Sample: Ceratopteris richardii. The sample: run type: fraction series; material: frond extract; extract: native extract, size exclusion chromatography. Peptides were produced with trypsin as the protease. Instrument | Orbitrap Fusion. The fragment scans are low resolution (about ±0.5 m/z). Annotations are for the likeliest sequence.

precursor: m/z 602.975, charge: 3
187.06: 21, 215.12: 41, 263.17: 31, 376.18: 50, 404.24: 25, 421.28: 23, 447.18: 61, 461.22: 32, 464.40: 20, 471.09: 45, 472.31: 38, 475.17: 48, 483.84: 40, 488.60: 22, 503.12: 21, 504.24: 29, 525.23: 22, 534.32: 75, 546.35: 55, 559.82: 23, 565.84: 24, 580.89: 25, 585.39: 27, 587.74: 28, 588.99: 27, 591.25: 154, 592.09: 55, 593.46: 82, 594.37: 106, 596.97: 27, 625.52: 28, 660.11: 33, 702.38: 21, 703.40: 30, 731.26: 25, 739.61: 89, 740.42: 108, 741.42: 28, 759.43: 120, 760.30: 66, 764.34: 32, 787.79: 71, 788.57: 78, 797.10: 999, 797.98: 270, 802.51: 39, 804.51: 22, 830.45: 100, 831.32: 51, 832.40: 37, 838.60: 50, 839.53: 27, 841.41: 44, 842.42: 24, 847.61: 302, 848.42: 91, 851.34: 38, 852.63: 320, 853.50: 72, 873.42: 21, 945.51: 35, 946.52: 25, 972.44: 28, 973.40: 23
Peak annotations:
464.40 y4
593.46 y5 +E
740.42 y6 +F
841.41 y7 +T
421.28 y7 2+
739.61 y12 2+
797.10 y13 2+ +D
847.61 y14 2+ +T
215.12 b2 +LT
741.42 y6 iso1
842.42 y7 iso1
Candidates:
1. LTDGRPYYTFEFVAK: 99%
Modified residues: none | Chemical formula: C86H123N19O24 | Monoisotopic mass: 1805.8988 Da | Share of listed intensity explained: 38% | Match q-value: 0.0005 | Organism: Ceratopteris richardii | Order not shown by the fragments: G4-Y8, F12-K15